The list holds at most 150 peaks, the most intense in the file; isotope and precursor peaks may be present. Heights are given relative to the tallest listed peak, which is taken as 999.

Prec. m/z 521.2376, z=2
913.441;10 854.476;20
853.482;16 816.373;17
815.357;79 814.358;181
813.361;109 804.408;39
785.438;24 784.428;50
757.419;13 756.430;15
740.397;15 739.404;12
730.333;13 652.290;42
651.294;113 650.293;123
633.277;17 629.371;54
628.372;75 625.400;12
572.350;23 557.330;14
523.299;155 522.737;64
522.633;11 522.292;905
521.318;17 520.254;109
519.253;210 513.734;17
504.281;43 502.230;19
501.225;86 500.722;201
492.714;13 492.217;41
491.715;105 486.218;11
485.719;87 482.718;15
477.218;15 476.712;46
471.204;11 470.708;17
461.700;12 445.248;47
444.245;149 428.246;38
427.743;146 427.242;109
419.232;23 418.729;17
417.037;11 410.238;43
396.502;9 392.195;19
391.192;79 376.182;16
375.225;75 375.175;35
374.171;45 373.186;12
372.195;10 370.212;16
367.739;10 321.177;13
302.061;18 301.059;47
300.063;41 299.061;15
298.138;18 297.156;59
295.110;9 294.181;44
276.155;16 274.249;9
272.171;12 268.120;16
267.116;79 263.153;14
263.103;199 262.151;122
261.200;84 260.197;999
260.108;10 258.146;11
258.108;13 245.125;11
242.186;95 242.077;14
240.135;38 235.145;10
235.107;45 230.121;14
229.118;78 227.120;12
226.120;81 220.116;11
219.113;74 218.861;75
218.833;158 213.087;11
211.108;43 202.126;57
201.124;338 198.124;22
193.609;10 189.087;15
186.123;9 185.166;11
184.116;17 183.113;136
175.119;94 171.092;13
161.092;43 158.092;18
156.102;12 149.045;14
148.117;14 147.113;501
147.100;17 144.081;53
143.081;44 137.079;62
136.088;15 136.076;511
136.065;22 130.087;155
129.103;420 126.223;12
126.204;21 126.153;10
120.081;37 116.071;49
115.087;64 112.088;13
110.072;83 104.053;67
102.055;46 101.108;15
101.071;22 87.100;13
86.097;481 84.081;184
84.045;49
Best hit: EVYMQESR
Probability correct: 0.99
Elemental formula: C43H68N12O16S
Monoisotopic mass: 1040.4597 Da
Precursor mass error: +0.9 ppm
Bonds covered: 6 of 7
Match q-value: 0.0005
Protein match: Mitochondrial transcription factor A, isoform B (TFAM, Q86BR8)
Residues: 229-236
Taxon: Drosophila melanogaster
Order not shown by the fragments: E1-V2
Fragment matches: imm E-H2O (84.045), imm Q (101.071), a1 (102.055), imm M (104.053), imm R-NH3 (112.088), imm Y (136.076), imm Y iso1 (137.079), y1-NH3 (158.092), y1 (175.119), a2 (201.124), a2 iso1 (202.126), b2-H2O (211.108), b2 (229.118), b2 iso1 (230.121), y2-NH3 (245.125), y2 (262.151), y2 iso1 (263.153), y3-H2O (373.186), b3-H2O (374.171), y3 (391.192), y3 iso1 (392.195), y4 (519.253), y4 iso1 (520.254), y5 (650.293), y6 (813.361)

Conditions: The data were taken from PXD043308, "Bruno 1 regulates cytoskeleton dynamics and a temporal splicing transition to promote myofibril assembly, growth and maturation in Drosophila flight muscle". The material is from Drosophila melanogaster. The sample: material: flight muscle. Cleavage enzyme: trypsin. Fragment spectra were generated by HCD and measured on Q Exactive HF.